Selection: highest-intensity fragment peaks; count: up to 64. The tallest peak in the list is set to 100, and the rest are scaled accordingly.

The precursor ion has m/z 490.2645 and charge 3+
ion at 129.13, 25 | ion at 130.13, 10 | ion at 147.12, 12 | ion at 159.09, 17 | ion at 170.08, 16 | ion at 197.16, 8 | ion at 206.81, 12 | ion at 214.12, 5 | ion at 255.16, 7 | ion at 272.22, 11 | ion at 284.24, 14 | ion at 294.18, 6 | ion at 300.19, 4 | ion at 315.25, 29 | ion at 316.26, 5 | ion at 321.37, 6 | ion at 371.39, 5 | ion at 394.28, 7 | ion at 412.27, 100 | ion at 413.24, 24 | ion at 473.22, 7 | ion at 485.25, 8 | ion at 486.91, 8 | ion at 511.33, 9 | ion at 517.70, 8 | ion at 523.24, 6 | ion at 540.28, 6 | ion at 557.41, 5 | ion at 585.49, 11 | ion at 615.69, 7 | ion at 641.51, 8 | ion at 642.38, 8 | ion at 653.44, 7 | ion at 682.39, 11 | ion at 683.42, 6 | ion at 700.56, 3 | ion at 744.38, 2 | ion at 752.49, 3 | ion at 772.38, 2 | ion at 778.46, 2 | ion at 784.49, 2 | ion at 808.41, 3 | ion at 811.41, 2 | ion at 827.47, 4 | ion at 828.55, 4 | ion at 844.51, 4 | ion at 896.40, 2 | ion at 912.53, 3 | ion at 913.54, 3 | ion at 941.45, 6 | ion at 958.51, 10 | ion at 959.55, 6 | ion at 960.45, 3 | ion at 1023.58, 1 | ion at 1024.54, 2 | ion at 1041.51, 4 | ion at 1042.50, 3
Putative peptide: WLKETEGNVPPAK, near certain, 99%
Modifications: none
Formula: C67H105N17O20
Monoisotopic mass: 1467.7722 Da
Precursor mass error: -0.3 ppm
Matched intensity: 63%
Bonds covered: 10 of 12
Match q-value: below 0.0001
Order not shown by the fragments: W1-L2, P11-A12
Assignments: 147.12 [y1], 315.25 [y3], 412.27 [y4], 206.81 [y4 2+], 511.33 [y5], 682.39 [y7], 811.41 [y8], 912.53 [y9], 1041.51 [y10], 585.49 [y11 2+], 300.19 [b2], 557.41 [b4], 844.51 [b7], 958.51 [b8], 129.13 [y1-H2O], 1023.58 [y10-H2O], 1024.54 [y10-NH3], 540.28 [b4-NH3], 941.45 [b8-NH3], 272.22 [a2], 159.09 [imm W], 413.24 [y4 M+1], 683.42 [y7 M+1], 959.55 [b8 M+1], 1042.50 [y10 M+1]

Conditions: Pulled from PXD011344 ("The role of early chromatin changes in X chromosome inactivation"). The analysed material came from Mus musculus. Sample details: strain: TX1072 female embryonic stem cell line or derived clone; material: embryonic stem cell nuclear extract; extract: anti-FLAG immunoprecipitation, on-bead digest. The protease used was trypsin. Fragment spectra were generated by HCD and measured on Orbitrap Fusion. MS2 resolution: low (0.5 m/z tolerance).